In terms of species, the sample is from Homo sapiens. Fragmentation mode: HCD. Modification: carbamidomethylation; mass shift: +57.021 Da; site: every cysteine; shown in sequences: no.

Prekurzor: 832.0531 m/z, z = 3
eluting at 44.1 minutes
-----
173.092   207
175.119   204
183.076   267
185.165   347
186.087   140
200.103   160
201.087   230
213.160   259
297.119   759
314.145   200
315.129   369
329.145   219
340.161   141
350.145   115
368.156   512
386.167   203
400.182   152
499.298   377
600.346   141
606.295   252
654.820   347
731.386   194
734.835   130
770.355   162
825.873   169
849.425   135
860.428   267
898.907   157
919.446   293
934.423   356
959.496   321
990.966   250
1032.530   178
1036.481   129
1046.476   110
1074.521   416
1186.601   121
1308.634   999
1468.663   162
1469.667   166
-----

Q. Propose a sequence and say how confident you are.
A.
* EANAQLAEQACPHDVEMTPVQR, 99%

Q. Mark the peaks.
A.
  175.119 y1
  499.298 y4
  600.346 y5
  731.386 y6
  860.428 y7
  959.496 y8
  1074.521 y9
  606.295 y10++
  1308.634 y11
  654.820 y11++
  1468.663 y12
  734.835 y12++
  770.355 y13++
  898.907 y15++
  934.423 y16++
  990.966 y17++
  201.087 b2
  315.129 b3
  386.167 b4
  825.873 y14-NH3++
  1046.476 y18-NH3++
  183.076 b2-H2O
  297.119 b3-H2O
  368.156 b4-H2O
  173.092 a2
  186.087 internal AN
  200.103 internal AQ
  314.145 internal NAQ
  329.145 internal AEQ
  350.145 internal PHD
  400.182 internal AEQA
  1469.667 y12 isotope

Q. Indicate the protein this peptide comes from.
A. Lethal(2) giant larvae protein homolog 1 (LLGL1, Q15334), residues 687 to 708.

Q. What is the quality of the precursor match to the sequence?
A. Theoretical m/z = 832.0532, thus error = -0.1 ppm.